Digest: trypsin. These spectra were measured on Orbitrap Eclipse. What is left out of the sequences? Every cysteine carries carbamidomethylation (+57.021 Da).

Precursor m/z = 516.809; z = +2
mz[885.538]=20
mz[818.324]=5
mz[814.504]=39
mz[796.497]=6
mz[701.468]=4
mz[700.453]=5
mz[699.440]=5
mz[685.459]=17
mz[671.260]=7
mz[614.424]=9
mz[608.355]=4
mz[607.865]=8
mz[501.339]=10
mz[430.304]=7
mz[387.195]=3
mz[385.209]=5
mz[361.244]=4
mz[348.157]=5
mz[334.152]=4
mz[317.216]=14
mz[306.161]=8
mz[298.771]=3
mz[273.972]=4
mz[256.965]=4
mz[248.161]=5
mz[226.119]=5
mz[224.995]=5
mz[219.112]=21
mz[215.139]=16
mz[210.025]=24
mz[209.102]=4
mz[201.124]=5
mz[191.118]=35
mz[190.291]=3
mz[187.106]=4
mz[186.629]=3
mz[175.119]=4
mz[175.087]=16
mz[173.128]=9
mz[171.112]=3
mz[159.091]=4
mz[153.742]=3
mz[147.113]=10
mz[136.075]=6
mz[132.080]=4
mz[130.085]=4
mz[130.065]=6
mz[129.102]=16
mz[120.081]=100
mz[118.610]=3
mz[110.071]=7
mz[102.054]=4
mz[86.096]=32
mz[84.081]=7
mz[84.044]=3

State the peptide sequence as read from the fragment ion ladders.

The precursor, m/z 516.809 with charge state 2+, has neutral mass 1031.603 Da.

y ions, from the C-terminus, starting at water plus a proton (19.018):
y1 147.113: +128.095 = K
y3 317.216: +170.103 = a mass that would fit A + V, or G + L/I
y4 430.304: +113.088 = L/I
y5 501.339: +71.035 = A
y6 614.424: +113.085 = L/I
y7 685.459: +71.035 = A
y8 814.504: +129.045 = E
y9 885.538: +71.034 = A
Last y ion to whole peptide (MH+): 147.07 = F

b ions in order from the N-terminus, measured from a proton (1.007):
b2 219.112: +218.105 = a mass that would fit A + F
b3 348.157: +129.045 = E

Result: FAEALAL[gap 170.103]K, incomplete where a mass is shown. Any L could be I.

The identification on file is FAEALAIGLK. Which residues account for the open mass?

The gap of 170.103 is GL, calculated 170.106.
Whole peptide: calculated 1031.602 Da, measured 1031.603.

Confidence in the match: very strong
Fragment annotation: 84.044 = imm E-H2O, 84.081 = imm K-NH3, 86.096 = imm L/I, 102.054 = imm E, 120.081 = imm F, 129.102 = y1-H2O, 130.085 = y1-NH3, 147.113 = y1, 171.112 = int IG, 191.118 = a2, 219.112 = b2, 317.216 = y3, 348.157 = b3, 385.209 = int AEAL, 430.304 = y4, 501.339 = y5, 614.424 = y6, 685.459 = y7, 796.497 = y8-H2O, 814.504 = y8, 885.538 = y9